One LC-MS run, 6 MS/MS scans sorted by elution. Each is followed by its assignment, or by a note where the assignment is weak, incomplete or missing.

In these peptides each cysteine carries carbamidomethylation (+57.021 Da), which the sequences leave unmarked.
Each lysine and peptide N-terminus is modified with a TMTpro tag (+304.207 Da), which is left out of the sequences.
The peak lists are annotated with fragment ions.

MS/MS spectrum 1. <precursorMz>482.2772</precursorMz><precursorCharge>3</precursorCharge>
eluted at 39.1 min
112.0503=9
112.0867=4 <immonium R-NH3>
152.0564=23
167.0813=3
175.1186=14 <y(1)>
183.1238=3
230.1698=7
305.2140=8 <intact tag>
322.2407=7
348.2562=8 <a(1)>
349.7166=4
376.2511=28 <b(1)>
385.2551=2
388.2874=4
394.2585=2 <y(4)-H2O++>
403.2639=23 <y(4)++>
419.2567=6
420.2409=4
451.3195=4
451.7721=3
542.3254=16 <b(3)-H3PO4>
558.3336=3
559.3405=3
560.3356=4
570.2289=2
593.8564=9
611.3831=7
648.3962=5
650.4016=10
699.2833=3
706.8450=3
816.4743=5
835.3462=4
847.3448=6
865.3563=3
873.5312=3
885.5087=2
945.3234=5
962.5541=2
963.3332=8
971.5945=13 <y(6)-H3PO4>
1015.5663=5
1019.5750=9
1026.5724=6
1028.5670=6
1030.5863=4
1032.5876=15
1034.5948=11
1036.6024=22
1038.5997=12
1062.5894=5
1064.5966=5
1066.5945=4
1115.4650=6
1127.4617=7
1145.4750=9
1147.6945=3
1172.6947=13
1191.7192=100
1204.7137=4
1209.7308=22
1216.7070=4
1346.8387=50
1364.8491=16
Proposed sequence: APS(ph)PTKR
How sure: 0.70
Competing matches: APSPT(ph)KR - 0.20

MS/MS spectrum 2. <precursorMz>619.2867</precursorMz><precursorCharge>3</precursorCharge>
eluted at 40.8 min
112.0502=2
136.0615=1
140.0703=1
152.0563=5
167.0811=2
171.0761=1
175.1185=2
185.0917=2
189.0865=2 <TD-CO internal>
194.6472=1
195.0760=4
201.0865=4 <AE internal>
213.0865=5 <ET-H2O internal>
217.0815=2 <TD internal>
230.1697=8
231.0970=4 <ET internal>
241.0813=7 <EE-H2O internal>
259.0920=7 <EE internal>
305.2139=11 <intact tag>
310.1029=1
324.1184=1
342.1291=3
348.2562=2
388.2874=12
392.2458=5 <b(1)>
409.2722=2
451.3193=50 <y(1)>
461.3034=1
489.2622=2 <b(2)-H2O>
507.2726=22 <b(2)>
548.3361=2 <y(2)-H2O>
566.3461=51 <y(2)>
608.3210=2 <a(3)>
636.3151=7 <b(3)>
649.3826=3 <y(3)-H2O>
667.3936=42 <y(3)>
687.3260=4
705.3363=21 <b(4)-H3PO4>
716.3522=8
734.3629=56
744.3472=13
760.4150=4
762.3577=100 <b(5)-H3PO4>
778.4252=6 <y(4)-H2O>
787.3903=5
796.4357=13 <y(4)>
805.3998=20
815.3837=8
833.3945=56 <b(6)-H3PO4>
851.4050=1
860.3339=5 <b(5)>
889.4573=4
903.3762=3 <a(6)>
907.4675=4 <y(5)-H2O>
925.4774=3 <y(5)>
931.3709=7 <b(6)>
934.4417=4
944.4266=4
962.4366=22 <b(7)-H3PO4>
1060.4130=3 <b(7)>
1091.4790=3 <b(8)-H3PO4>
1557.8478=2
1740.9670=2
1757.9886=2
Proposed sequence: SDES(ph)GAEETDK
How sure: 0.99

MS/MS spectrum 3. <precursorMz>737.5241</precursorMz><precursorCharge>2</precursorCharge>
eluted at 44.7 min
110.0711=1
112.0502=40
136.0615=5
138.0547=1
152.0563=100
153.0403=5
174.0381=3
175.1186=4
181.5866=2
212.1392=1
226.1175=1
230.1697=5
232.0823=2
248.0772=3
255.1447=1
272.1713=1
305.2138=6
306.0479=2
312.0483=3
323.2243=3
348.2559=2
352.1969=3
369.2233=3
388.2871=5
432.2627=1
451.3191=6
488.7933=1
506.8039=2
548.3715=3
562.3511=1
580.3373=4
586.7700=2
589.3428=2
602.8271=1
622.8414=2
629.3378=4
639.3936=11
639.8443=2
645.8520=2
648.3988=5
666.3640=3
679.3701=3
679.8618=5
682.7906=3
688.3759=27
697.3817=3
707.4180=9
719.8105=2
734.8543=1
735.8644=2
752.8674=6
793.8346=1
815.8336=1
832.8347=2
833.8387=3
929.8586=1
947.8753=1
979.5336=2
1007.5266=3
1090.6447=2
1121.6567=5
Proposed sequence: no peptide assigned

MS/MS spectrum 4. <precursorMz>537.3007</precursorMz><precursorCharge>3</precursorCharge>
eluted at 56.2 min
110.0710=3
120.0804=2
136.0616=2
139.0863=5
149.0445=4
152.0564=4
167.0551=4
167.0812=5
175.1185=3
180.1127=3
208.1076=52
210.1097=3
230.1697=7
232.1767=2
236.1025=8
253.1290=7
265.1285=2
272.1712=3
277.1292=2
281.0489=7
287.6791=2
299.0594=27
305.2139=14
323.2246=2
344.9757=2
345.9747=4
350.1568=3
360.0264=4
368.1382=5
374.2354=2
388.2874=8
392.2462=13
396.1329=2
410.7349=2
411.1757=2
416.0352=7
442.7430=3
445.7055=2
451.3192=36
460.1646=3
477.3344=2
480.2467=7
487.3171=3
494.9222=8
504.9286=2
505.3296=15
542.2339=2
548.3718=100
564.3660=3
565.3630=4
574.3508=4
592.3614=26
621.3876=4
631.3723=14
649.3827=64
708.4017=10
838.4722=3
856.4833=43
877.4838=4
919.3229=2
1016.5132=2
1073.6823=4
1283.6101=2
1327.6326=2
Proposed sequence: none found

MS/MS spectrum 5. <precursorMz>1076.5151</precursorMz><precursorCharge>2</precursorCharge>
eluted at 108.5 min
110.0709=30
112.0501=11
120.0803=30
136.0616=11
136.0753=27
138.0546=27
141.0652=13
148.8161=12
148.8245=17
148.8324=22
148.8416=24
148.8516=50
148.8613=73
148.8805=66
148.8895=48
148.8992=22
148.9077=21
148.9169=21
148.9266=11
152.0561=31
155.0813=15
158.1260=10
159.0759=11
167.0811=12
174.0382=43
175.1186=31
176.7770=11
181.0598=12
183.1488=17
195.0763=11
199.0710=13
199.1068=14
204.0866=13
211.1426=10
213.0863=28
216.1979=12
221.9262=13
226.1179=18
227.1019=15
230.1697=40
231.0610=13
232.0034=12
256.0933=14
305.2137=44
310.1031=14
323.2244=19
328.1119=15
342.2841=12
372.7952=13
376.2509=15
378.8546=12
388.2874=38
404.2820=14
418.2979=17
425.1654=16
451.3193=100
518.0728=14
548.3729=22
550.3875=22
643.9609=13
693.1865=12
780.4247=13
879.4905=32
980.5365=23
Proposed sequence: no reliable match

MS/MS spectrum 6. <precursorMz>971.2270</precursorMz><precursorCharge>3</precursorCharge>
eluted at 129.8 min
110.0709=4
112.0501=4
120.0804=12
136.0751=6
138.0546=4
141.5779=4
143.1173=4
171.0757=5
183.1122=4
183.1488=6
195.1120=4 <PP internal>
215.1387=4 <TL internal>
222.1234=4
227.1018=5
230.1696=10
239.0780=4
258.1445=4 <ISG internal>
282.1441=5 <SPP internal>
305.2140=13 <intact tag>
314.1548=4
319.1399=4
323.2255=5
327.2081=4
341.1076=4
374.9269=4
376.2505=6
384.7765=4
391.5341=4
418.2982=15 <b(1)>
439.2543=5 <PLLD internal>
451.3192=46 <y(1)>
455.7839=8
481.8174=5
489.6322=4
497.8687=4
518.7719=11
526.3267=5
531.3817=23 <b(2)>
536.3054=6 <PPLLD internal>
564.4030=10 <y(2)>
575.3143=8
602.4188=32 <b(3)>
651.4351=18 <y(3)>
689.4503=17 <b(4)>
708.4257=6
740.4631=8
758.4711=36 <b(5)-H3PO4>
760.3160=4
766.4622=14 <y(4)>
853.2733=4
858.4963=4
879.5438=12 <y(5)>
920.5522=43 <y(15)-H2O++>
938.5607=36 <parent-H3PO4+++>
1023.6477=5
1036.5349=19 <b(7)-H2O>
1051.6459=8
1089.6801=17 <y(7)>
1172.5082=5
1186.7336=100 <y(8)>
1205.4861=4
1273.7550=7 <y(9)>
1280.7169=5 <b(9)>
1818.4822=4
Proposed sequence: LIASS(ph)PTLISGITSPPLLDSIK
How sure: 0.98

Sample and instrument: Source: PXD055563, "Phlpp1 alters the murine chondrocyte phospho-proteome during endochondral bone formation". The sample under study is from Mus musculus. Recorded for this sample: material: chondrocytes; extract: phosphopeptide enriched (Fe-NTA); fraction: 01. The digestion used trypsin. Instrument used: Orbitrap Fusion Lumos.